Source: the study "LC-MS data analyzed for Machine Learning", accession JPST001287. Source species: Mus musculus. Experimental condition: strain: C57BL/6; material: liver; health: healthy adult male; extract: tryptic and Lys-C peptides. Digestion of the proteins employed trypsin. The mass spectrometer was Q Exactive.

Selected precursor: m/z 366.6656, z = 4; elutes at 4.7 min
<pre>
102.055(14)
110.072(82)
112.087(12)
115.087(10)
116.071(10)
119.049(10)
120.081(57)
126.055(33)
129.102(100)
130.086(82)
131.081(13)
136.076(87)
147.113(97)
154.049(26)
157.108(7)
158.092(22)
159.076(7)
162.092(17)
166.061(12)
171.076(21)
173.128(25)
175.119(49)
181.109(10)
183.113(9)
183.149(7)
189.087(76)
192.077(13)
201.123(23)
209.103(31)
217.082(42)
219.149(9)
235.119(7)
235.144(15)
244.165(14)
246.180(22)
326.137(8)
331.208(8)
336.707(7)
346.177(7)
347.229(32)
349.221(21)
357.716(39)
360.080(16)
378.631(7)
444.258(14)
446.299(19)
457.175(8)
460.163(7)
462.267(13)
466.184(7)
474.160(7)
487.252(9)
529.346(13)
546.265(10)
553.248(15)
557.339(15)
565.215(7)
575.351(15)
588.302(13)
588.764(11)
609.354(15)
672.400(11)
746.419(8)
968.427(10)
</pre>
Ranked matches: {"ASEAHC[Cysteinyl]HYVTVK": "good"}
Modifications: cysteinylation on C6
Monoisotopic mass: 1462.6333 Da
Neutral mass: 1462.633 Da
Ion assignments:
<pre>
102.055(14) = immonium E
110.072(82) = immonium H
112.087(12) = n/a
115.087(10) = n/a
116.071(10) = n/a
119.049(10) = n/a
120.081(57) = n/a
126.055(33) = n/a
129.102(100) = y(1)-H2O
130.086(82) = y(1)-NH3
131.081(13) = a(2)
136.076(87) = immonium Y
147.113(97) = y(1)
154.049(26) = n/a
157.108(7) = n/a
158.092(22) = n/a
159.076(7) = b(2)
162.092(17) = n/a
166.061(12) = n/a
171.076(21) = n/a
173.128(25) = n/a
175.119(49) = n/a
181.109(10) = n/a
183.113(9) = n/a
183.149(7) = n/a
189.087(76) = n/a
192.077(13) = n/a
201.123(23) = n/a
209.103(31) = n/a
217.082(42) = n/a
219.149(9) = n/a
235.119(7) = n/a
235.144(15) = n/a
244.165(14) = n/a
246.180(22) = y(2)
326.137(8) = n/a
331.208(8) = n/a
336.707(7) = n/a
346.177(7) = n/a
347.229(32) = y(3)
349.221(21) = n/a
357.716(39) = n/a
360.080(16) = n/a
378.631(7) = n/a
444.258(14) = n/a
446.299(19) = y(4)
457.175(8) = n/a
460.163(7) = n/a
462.267(13) = n/a
466.184(7) = n/a
474.160(7) = n/a
487.252(9) = n/a
529.346(13) = n/a
546.265(10) = n/a
553.248(15) = y(8)²⁺
557.339(15) = n/a
565.215(7) = n/a
575.351(15) = n/a
588.302(13) = n/a
588.764(11) = y(9)²⁺
609.354(15) = y(5)
672.400(11) = n/a
746.419(8) = y(6)
968.427(10) = y(7)
</pre>